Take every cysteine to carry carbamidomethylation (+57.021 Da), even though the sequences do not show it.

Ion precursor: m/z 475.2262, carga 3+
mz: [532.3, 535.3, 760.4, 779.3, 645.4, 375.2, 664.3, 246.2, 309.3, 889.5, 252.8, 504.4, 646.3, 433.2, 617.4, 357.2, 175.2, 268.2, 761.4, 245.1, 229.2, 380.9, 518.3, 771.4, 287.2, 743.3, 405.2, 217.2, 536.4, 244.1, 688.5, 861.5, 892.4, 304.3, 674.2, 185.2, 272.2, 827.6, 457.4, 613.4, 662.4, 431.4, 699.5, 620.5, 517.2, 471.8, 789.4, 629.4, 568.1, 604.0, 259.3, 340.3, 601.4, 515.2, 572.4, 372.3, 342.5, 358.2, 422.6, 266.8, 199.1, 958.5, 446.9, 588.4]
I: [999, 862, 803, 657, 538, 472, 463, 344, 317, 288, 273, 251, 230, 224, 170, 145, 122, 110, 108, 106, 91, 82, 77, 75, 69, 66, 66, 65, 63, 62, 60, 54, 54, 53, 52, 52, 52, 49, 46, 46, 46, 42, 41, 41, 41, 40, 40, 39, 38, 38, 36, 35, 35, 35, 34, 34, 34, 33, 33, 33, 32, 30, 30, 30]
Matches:
  FREVLDECEAR 0.99
Chemical formula: C59H94N18O21S | Precursor error: +0.4 ppm | Matched intensity: 75% | Backbone bonds with an ion: 9 of 10 | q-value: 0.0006 | Organism: Pogona vitticeps
Annotated peaks: 175.2 -> y1, 246.2 -> y2, 375.2 -> y3, 535.3 -> y4, 268.2 -> y4(2+), 664.3 -> y5, 779.3 -> y6, 892.4 -> y7, 446.9 -> y7(2+), 304.3 -> b2, 433.2 -> b3, 217.2 -> b3(2+), 532.3 -> b4, 645.4 -> b5, 760.4 -> b6, 380.9 -> b6(2+), 889.5 -> b7, 229.2 -> y2-NH3, 357.2 -> y3-H2O, 517.2 -> y4-H2O, 287.2 -> b2-NH3, 405.2 -> a3, 504.4 -> a4, 536.4 -> y4 isotope, 646.3 -> b5 isotope, 761.4 -> b6 isotope

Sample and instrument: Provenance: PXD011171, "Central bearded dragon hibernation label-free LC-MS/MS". Taxon: Pogona vitticeps. Enzymatic digestion was performed using trypsin. The mass spectrometer used for acquisition was Orbitrap Fusion Lumos. MS2 resolution: low (0.5 m/z tolerance).